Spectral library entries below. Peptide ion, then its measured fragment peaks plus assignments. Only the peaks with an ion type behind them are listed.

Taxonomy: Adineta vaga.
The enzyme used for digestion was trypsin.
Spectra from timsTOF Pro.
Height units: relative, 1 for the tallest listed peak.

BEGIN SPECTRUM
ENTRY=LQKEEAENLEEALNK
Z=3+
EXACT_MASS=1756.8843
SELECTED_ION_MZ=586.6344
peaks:
445.278 / 0.14 (y_4)
462.727 / 0.11 (b_8-H2O^2)
463.217 / 0.16 (b_8-NH3^2)
471.729 / 0.21 (b_8^2)
556.307 / 0.18 (y_5-H2O)
574.320 / 0.90 (y_5)
685.353 / 0.30 (y_6-H2O)
699.365 / 0.15 (b_6)
703.362 / 1.00 (y_6)
758.879 / 0.13 (y_13^2)
814.399 / 0.16 (y_14-NH3^2)
816.451 / 0.10 (y_7)
828.403 / 0.24 (b_7)
930.491 / 0.18 (y_8)
942.458 / 0.33 (b_8)
END SPECTRUM
Estimated probability: 99%